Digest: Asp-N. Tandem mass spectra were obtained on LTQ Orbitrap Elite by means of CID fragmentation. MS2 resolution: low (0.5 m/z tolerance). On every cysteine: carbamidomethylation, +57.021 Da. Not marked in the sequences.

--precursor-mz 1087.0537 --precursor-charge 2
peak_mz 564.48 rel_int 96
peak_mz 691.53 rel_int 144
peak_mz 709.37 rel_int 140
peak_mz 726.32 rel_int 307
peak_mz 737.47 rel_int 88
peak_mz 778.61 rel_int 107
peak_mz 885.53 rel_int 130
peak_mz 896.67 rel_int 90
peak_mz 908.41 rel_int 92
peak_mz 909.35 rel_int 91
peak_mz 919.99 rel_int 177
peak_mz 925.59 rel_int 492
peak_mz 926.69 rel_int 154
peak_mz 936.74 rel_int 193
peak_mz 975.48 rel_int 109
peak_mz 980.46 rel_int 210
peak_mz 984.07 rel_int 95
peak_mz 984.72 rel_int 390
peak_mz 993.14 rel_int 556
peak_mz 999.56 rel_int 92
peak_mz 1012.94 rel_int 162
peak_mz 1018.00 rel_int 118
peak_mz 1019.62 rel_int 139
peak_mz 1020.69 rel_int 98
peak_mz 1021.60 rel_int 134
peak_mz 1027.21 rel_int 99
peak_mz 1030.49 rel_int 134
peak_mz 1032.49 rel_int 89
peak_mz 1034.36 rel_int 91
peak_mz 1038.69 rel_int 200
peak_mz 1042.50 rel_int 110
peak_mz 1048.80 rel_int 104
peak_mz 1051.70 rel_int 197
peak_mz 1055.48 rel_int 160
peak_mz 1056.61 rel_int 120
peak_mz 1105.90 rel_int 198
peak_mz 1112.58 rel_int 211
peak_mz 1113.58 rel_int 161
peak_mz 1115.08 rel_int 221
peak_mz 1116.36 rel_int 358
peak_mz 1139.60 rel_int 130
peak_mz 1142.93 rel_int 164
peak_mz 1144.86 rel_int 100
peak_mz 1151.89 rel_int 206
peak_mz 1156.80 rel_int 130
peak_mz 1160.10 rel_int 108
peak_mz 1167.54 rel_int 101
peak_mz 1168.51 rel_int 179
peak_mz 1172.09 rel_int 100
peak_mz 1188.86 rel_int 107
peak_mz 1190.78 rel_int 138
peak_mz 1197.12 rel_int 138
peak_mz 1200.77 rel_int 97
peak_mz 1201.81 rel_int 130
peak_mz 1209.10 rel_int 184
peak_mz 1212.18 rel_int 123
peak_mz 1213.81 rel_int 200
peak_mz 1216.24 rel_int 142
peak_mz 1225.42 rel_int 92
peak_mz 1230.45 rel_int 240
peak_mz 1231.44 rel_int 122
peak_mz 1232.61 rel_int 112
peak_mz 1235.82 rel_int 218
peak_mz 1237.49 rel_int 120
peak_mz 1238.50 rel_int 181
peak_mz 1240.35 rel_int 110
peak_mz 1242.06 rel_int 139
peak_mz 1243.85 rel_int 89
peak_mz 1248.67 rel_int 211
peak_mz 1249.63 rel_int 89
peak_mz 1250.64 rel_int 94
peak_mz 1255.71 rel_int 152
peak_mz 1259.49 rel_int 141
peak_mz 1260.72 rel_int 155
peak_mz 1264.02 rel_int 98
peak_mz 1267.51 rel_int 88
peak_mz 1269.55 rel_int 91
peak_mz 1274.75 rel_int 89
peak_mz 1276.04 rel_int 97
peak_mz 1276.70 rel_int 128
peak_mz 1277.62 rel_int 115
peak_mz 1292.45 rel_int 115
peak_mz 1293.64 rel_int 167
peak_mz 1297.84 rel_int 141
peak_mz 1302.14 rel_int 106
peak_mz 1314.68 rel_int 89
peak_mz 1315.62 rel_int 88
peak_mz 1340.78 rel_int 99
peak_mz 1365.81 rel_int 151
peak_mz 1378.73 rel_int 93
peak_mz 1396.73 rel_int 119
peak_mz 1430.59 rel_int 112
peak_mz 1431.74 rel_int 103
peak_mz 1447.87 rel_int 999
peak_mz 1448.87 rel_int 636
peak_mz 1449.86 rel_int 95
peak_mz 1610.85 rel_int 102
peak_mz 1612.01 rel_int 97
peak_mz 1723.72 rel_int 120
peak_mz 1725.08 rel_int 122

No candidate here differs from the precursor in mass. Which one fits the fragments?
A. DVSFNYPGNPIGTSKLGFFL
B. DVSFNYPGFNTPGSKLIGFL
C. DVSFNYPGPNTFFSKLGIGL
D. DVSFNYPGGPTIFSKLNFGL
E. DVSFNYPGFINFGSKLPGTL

Answer: D
How many b and y ions match? 9 for A, 13 for B, 11 for C, 17 for D and 10 for E.

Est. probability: 0.99
Explained peaks: 691.53 y6, 778.61 y7, 925.59 y8, 1038.69 y9, 1139.60 y10, 1293.64 y12, 1447.87 y14, 1725.08 y16, 936.74 y17^2, 726.32 b6, 1248.67 b12, 993.14 b18^2, 709.37 b6-17, 1378.73 b13-17, 1021.60 y9-17 or b19^2, 1610.85 b15 or y15, 926.69 y8 M+1, 1249.63 b12 M+1, 1448.87 y14 M+1